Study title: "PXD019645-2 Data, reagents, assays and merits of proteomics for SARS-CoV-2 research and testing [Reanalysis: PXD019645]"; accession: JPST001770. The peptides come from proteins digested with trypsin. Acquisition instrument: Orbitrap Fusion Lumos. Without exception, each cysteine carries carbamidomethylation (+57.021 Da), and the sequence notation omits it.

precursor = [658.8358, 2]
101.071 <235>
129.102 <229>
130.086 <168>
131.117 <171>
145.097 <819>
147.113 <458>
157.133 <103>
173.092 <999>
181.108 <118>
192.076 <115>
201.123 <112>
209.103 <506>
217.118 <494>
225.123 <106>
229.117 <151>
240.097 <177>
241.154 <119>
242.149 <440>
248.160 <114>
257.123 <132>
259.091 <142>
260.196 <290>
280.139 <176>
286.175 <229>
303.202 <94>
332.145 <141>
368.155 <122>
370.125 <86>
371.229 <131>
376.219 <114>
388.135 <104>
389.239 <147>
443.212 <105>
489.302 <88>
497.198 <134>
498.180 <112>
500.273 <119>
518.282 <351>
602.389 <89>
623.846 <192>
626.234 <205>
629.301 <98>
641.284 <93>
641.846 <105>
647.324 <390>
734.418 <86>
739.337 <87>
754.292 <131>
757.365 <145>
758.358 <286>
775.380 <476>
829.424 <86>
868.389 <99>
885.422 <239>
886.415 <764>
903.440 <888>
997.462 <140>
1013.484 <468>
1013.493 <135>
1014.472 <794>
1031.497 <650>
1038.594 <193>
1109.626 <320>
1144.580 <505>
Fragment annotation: [(147.113, "y1 +K"), (260.196, "y2 +I"), (389.239, "y3 +E"), (518.282, "y4 +E"), (647.324, "y5 +E"), (775.380, "y6 +Q"), (903.440, "y7 +Q"), (1031.497, "y8 +Q"), (1144.580, "y9 +L"), (173.092, "b2 +TA"), (286.175, "b3 +L"), (129.102, "y1-H2O"), (130.086, "y1-NH3"), (371.229, "y3-H2O"), (500.273, "y4-H2O"), (757.365, "y6-H2O"), (758.358, "y6-NH3"), (885.422, "y7-H2O"), (886.415, "y7-NH3"), (1013.493, "y8-H2O"), (1014.472, "y8-NH3"), (145.097, "a2"), (242.149, "int(LQ)"), (257.123, "int(QQ)"), (259.091, "int(EE)"), (370.125, "int(EEE-H2O)"), (388.135, "int(EEE)"), (101.071, "immonium Q")]
First choice: TALQQQEEEIK (99%)
Formula: C55H93N15O22 | Calculated mass: 1315.6620 Da | Precursor error: -3.7 ppm | Bonds covered: 9 of 10 | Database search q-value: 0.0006 | Measured neutral mass: 1315.657 Da
Probable second peptide in the scan: AHAGEHLLLGATK (2+), giving b2 209.103, y2 248.160, b3 280.139, y4 376.219, y5 489.302, y6 602.389, b8 829.424, y10 1038.594, y11 1109.626